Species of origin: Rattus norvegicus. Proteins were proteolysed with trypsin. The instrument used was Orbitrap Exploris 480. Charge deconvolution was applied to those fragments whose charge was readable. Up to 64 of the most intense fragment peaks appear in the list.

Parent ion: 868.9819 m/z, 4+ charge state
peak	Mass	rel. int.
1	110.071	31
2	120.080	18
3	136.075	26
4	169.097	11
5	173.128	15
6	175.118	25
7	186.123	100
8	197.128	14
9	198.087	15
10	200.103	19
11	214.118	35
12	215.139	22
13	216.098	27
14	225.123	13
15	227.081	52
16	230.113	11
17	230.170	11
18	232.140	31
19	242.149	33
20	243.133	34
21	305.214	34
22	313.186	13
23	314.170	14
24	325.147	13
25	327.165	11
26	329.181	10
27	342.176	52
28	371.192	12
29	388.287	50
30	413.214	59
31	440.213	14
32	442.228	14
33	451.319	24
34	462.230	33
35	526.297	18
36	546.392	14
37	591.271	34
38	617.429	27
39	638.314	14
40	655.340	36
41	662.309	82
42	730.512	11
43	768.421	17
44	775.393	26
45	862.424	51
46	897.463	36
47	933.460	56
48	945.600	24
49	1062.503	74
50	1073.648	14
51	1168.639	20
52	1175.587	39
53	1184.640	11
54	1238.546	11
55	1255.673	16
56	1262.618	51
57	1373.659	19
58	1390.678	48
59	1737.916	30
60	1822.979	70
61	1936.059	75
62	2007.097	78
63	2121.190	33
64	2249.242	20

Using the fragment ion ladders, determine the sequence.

Taking the precursor at m/z 868.9819 with its charge of 4+, we get a neutral mass of 3471.898 Da.

y ladder from the C-terminus, baseline water + proton = 19.018:
y1 175.118: +156.100 = R
y2 232.140: +57.022 = G
y4 462.230: +230.090 = a gap that may be E + T, or M + V (this step gives no order)
y5 591.271: +129.041 = E
y6 662.309: +71.038 = A
y7 775.393: +113.084 = L/I
y8 862.424: +87.031 = S
y9 933.460: +71.036 = A
y10 1062.503: +129.043 = E
y11 1175.587: +113.084 = L/I
y12 1262.618: +87.031 = S
y13 1390.678: +128.060 = Q
y14 1822.979: +432.301 = K(+304.21)
y15 1936.059: +113.080 = L/I
y16 2007.097: +71.038 = A
Remaining mass between the last y ion and MH+: 1465.81 = a stretch of undetermined residues

For the b series, read from the N-terminus and start from a proton (1.007):
b2 214.118: +213.111 = a gap that may be G + R, or N + V (this step gives no order)
b3 342.176: +128.058 = Q
b4 413.214: +71.038 = A
b5 526.297: +113.083 = L/I
b6 655.340: +129.043 = E
b7 768.421: +113.081 = L/I
b8 897.463: +129.042 = E

Between the cleavages of b 897.463 and y 2007.097, by the precursor mass: 569.35 = a gap that may be H + K(+304.21) (this step gives no order)

Partial sequence: [gap 213.111]QALELE[gap 569.35]ALK(+304.21)QSLEASLAE[gap 230.090]GR. L is written for L/I.

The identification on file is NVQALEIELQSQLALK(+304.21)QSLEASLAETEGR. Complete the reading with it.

213.111: NV, 213.111 by calculation
569.35: LQSQL, 569.317 by calculation
230.090: TE, 230.090 by calculation
The whole peptide comes to 3471.875 Da, against 3471.898 measured.

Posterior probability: 0.99
Ion assignments: y(1) = 175.118, a(2) = 186.123, internal QS-H2O = 198.087, internal QA = 200.103, b(2) = 214.118, internal LE-CO = 215.139, internal QS = 216.098, internal LE-H2O = 225.123, y(2) = 232.140, internal LQ = 242.149, internal LE = 243.133, cleaved tag = 305.214, internal QAL = 313.186, internal ALE = 314.170, b(3)-NH3 = 325.147, internal LQS = 329.181, b(3) = 342.176, internal ELQ = 371.192, b(4) = 413.214, internal QALE = 442.228, y(4) = 462.230, b(5) = 526.297, internal LK(+304.21) = 546.392, y(5) = 591.271, internal ALK(+304.21) = 617.429, b(6)-NH3 = 638.314, b(6) = 655.340, y(6) = 662.309, internal LALK(+304.21) = 730.512, b(7) = 768.421, y(7) = 775.393, y(8) = 862.424, b(8) = 897.463, y(9) = 933.460, y(10) = 1062.503, y(11) = 1175.587, y(12) = 1262.618, y(13)-NH3 = 1373.659, y(13) = 1390.678, y(14) = 1822.979, y(15) = 1936.059, y(16) = 2007.097